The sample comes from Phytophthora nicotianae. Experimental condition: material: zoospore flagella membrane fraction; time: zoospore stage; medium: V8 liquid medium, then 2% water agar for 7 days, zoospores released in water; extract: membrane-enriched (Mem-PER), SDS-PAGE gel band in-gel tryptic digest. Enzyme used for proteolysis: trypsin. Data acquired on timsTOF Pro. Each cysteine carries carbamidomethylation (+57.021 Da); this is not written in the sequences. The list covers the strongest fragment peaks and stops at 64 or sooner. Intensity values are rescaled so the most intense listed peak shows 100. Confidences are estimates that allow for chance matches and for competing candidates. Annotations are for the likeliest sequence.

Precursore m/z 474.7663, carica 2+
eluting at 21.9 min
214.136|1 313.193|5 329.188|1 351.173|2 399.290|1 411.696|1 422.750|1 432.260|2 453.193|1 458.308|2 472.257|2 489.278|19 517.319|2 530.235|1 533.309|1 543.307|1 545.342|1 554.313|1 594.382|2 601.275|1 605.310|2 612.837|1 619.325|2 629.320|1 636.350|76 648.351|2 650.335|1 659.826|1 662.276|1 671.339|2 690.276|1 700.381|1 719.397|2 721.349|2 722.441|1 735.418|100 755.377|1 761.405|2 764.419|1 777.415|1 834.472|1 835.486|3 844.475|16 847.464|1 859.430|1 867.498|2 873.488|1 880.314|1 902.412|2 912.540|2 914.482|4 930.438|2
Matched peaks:
  432.260 y4
  489.278 y5
  636.350 y6
  735.418 y7
  834.472 y8
  313.193 b3
  472.257 y5-17
  619.325 y6-17
Best hit: NVVFGGISR
How sure: low
Alternatives: NVVFGGLSR (low)
Measured neutral mass: 947.518 Da